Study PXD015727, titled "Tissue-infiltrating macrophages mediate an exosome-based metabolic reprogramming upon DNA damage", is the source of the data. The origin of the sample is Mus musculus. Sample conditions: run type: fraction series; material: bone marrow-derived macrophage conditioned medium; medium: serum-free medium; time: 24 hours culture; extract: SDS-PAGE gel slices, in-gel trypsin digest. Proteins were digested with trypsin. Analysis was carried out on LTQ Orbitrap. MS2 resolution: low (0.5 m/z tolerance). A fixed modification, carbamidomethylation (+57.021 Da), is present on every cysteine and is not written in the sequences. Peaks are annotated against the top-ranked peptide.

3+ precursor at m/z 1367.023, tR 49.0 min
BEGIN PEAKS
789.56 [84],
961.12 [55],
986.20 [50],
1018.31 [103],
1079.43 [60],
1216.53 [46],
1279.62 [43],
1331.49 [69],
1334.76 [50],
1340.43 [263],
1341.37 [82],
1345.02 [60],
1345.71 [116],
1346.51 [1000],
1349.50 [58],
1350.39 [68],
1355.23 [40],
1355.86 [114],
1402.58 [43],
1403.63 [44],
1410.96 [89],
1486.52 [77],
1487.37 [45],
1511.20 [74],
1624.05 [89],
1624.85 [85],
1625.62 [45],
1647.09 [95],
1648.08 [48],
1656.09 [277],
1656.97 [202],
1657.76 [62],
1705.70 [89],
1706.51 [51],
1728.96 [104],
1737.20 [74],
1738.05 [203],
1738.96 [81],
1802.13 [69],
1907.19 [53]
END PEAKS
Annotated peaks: {"789.56": "b7", "1018.31": "y15 2+", "1079.43": "y8", "1340.43": "b23-H2O 2+", "1349.50": "b23 2+", "1402.58": "y10", "1403.63": "y10 13C", "1486.52": "y23 2+", "1647.09": "y26-H2O 2+ or y26-NH3 2+", "1656.09": "y26 2+", "1737.20": "y27 2+"}
Putative IDs:
#1 GILTLKYPIEHGIITNWDDM[+15.9949]EKIWHHTFYNELR, probability 60%
Neutral mass: 4098.047 Da